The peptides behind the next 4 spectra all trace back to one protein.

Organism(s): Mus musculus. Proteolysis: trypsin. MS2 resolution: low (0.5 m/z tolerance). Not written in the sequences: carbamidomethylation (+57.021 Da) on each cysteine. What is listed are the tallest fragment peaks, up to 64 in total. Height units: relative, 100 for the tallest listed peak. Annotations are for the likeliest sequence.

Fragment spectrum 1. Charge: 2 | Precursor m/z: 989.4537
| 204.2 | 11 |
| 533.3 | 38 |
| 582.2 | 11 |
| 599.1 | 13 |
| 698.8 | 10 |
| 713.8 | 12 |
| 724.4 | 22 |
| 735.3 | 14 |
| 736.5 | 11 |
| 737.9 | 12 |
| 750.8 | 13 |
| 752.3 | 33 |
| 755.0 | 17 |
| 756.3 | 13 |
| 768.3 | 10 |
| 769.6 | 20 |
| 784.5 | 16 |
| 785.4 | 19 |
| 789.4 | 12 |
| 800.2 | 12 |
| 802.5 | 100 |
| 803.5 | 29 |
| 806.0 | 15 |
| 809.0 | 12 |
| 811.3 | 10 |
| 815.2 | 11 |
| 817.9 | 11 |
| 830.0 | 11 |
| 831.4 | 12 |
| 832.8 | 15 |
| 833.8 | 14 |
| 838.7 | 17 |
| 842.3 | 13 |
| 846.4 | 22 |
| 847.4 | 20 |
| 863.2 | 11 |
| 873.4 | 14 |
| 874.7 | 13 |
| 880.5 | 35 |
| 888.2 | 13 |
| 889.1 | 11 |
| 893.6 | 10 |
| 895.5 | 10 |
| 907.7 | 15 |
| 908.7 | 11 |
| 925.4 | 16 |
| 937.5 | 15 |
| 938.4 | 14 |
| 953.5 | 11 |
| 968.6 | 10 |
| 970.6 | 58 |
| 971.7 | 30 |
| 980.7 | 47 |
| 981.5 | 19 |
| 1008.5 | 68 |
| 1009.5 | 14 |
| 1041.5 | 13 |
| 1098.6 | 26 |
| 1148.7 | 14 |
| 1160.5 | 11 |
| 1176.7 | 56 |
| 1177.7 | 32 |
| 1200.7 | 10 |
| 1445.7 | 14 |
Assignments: 802.5 [y8]; 1008.5 [b11]; 970.6 [y10]; 1176.7 [b13]; 980.7 [precursor-H2O 2+]; 533.3 [y5]; 880.5 [b9]; 752.3 [b8]; 1177.7 [b13 isotope]; 971.7 [y10 isotope]; 803.5 [y8 isotope]; 1098.6 [y12]; 724.4 [a8]; 785.4 [y8-NH3]; 925.4 [y19 2+]; 937.5 [b10]; 1445.7 [b16]; 1148.7 [a13]; 873.4 [y9]; 1009.5 [b11 isotope]; 1041.5 [y11]; 888.2 [b19 2+ or y18-H2O 2+]; 953.5 [y10-NH3]; 204.2 [y2]
Potential peptides:
#1 GAGVNSEHQGAPAPGDSNQGK - very high

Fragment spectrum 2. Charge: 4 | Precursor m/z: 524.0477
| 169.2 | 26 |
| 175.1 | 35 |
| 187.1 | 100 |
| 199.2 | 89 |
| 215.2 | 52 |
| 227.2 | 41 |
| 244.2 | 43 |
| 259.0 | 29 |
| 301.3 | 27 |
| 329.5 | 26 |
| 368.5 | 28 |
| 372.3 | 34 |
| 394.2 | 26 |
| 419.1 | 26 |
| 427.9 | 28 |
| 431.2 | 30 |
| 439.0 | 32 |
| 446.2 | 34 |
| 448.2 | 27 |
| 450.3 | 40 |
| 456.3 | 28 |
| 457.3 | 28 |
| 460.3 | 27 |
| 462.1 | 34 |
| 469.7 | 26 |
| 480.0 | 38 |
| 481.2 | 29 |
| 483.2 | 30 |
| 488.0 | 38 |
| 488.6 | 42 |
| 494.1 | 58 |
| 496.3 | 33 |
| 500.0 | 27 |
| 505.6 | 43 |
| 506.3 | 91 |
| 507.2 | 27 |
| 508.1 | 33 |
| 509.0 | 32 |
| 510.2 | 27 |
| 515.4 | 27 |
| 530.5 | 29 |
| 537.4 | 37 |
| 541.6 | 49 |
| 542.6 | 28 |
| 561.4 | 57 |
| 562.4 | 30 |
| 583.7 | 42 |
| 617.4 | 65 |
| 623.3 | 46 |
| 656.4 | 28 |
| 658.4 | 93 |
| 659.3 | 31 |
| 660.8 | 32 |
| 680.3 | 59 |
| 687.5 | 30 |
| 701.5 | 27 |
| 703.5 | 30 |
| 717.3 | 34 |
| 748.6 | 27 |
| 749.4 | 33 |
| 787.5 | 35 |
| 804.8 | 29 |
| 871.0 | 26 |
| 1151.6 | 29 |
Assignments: 658.4 [y6]; 199.2 [a2]; 680.3 [y12 2+]; 561.4 [y5]; 623.3 [y16 3+]; 227.2 [b2]; 446.2 [y4]; 660.8 [y17 3+]; 659.3 [y6 isotope]; 804.8 [y14 2+]; 457.3 [a4]; 368.5 [b6 2+]; 748.6 [y13 2+]; 469.7 [b8 2+]
Potential peptides:
#1 LLEEIHAMKELKPDVVTK - very high

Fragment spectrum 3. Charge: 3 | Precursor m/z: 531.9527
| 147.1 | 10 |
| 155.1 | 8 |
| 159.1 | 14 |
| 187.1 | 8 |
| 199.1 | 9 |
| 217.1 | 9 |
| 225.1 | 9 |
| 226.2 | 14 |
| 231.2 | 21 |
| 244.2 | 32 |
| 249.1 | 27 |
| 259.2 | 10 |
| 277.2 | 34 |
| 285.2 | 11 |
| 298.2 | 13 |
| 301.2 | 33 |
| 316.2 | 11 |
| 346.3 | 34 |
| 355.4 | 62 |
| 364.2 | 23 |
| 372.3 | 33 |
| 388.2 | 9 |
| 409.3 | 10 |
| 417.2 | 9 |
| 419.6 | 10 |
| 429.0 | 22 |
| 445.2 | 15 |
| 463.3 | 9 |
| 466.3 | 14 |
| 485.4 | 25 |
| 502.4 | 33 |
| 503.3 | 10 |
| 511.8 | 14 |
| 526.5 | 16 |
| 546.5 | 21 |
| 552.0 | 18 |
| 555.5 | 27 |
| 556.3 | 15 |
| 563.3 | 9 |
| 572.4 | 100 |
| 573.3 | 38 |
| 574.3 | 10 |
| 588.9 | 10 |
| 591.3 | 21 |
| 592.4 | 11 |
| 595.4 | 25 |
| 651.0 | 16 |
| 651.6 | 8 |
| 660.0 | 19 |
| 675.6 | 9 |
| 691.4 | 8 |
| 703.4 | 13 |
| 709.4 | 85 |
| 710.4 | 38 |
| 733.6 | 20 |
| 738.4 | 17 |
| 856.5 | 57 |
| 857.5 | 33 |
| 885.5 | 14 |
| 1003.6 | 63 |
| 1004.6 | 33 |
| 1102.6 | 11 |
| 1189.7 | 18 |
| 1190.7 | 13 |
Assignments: 572.4 [y6]; 709.4 [y7]; 1003.6 [y9]; 355.4 [y7 2+]; 856.5 [y8]; 573.3 [y6 isotope]; 710.4 [y7 isotope]; 857.5 [y8 isotope]; 372.3 [y4]; 301.2 [y3]; 1004.6 [y9 isotope]; 502.4 [y9 2+]; 244.2 [y2]; 555.5 [b9 2+]; 595.4 [y11 2+]; 485.4 [y5]; 429.0 [y8 2+]; 591.3 [b5]; 546.5 [b9-H2O 2+]; 733.6 [y13 2+]; 660.0 [y12 2+]; 1189.7 [y11]; 552.0 [y10 2+]; 738.4 [b6]; 511.8 [b8 2+]; 226.2 [y2-H2O]; 885.5 [b7]; 1190.7 [y11 isotope]; 1102.6 [y10]; 592.4 [b5 isotope]; 259.2 [b2-NH3]; 147.1 [y1]; 388.2 [b3-NH3]; 563.3 [a5]; 691.4 [y7-H2O]
Potential peptides:
#1 KFESVFFHSLAGPK - very high

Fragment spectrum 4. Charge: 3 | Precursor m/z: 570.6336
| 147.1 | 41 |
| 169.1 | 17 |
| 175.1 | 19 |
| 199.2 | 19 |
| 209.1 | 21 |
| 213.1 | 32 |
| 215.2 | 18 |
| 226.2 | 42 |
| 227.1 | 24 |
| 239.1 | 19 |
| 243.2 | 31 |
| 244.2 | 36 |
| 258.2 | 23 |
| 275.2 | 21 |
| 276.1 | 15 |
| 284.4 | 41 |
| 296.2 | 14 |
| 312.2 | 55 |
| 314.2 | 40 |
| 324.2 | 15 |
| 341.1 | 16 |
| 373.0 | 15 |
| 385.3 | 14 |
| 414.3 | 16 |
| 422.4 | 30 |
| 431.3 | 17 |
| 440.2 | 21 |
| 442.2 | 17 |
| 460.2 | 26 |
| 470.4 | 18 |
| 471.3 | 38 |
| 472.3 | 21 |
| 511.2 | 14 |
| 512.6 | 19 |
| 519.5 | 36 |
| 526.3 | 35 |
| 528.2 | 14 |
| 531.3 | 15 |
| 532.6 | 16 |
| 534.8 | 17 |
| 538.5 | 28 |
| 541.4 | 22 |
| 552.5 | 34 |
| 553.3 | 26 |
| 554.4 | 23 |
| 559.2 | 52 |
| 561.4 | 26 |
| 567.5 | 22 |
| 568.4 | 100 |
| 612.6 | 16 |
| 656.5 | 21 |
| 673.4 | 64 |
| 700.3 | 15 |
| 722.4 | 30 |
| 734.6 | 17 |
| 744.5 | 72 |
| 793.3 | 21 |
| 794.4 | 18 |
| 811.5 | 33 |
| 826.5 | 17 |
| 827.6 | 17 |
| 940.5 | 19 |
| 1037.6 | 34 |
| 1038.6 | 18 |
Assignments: 568.4 [y5]; 673.4 [b6]; 226.2 [b2-NH3]; 147.1 [y1]; 314.2 [b3]; 471.3 [y4]; 519.5 [y9 2+]; 526.3 [b5]; 1037.6 [y9]; 811.5 [y7]; 243.2 [b2]; 275.2 [y2]; 940.5 [y8]; 1038.6 [y9 isotope]; 215.2 [a2]; 734.6 [y13 2+]; 296.2 [b3-H2O]
Potential peptides:
#1 NKAPDFPENEPPVKK - very high

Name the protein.
Serum response factor-binding protein 1 (Srfbp1, Q9CZ91).

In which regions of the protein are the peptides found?
LLEEIHAMKELKPDVVTK (68-85), GAGVNSEHQGAPAPGDSNQGK (222-242), KFESVFFHSLAGPK (351-364), NKAPDFPENEPPVKK (377-391).

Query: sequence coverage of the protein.
Coverage by residue: 68 of 441 (15%).